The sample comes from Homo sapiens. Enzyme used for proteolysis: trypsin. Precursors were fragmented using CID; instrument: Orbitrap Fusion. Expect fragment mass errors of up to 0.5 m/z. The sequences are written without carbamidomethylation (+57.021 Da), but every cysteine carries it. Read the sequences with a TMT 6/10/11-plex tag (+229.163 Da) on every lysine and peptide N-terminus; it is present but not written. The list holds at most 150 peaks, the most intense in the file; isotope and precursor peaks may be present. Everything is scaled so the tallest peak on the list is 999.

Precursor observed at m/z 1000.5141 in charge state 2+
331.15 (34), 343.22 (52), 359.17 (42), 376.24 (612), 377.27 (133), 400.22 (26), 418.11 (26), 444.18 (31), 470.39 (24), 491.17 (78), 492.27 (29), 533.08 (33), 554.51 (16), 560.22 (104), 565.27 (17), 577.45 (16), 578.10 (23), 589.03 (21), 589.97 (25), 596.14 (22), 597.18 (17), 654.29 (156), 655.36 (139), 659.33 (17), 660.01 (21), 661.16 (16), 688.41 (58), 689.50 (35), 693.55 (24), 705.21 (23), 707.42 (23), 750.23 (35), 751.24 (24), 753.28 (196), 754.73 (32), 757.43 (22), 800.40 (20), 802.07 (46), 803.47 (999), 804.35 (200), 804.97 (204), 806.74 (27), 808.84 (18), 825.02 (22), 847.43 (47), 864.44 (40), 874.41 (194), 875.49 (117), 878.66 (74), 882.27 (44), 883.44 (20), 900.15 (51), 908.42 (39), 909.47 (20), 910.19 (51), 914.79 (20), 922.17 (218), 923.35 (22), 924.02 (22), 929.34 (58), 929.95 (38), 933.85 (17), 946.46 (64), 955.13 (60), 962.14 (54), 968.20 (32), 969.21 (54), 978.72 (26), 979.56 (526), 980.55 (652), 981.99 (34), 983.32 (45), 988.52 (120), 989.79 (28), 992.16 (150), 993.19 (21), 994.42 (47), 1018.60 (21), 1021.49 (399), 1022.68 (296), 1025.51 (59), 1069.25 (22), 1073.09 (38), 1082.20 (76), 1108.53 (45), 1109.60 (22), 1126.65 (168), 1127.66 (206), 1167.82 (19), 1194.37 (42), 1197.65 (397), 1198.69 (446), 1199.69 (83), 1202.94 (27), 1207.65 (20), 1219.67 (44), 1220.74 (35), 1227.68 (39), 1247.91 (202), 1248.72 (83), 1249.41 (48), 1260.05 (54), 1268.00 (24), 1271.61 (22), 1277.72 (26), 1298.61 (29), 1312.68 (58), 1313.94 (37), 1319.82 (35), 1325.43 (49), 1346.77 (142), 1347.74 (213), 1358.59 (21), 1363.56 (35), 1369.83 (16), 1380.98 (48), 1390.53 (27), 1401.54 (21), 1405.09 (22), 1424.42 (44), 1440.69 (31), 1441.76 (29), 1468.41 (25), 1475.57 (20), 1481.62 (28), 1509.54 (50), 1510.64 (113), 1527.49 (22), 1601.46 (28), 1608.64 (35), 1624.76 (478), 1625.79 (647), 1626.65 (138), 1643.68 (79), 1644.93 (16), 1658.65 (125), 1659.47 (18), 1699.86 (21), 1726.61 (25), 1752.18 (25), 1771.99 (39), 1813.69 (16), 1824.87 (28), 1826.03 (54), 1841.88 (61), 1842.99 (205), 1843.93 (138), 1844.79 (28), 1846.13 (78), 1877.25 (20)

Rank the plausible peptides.
LGCQDAFPEVYDK
Reliability: almost certain, 99%

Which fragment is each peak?
343.22,b1
376.24,y1
377.27,y1 M+1
400.22,b2
560.22,b3
654.29,y3
688.41,b4
753.28,y4
803.47,b5
804.35,b5 M+1
864.44,y5-18
874.41,b6
875.49,b6 M+1
979.56,y6
1021.49,b7
1022.68,b7 M+1
1108.53,y7-18
1126.65,y7
1197.65,y8
1312.68,y9
1346.77,b10
1440.69,y10
1441.76,y10 M+1
1624.76,b12